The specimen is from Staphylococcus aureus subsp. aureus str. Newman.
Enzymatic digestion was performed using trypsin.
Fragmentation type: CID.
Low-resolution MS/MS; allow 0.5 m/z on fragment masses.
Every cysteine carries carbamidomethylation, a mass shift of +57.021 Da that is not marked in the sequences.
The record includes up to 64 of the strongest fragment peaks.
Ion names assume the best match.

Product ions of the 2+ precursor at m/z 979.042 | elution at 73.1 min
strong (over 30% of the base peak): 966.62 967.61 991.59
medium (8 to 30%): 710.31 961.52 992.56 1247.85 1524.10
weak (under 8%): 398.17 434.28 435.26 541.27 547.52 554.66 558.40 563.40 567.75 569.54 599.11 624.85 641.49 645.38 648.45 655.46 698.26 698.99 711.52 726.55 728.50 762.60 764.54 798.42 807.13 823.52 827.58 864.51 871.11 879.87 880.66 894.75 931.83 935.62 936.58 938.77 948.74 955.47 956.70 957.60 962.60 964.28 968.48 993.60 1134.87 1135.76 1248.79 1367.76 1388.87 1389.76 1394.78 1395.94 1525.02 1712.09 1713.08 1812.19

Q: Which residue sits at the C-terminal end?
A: K = lysine.

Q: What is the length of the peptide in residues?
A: Its length is 18 residues.

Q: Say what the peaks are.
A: 434.28 -> y4, 563.40 -> y5 +E, 710.31 -> y6 +F, 894.75 -> y8 +AL, 991.59 -> y9 +P, 1388.87 -> y13, 569.54 -> b5, 966.62 -> b9, 1134.87 -> b11 +PA, 1247.85 -> b12 +L, 1394.78 -> b13 +F, 1524.10 -> b14 +E, 1712.09 -> b16 +ST, 648.45 -> b6-H2O, 948.74 -> b9-H2O, 967.61 -> b9 iso1, 992.56 -> y9 iso1, 1135.76 -> b11 iso1, 1248.79 -> b12 iso1, 1389.76 -> y13 iso1, 1395.94 -> b13 iso1, 1525.02 -> b14 iso1, 1713.08 -> b16 iso1

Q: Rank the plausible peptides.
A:
#1 VVITRPANDPALFESTVK [99%]

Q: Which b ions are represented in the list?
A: b5, b9, b11, b12, b13, b14 and b16.

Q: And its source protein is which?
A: Uncharacterized protein (NWMN_2002, A0A0H3K9L8), residues 87 to 104.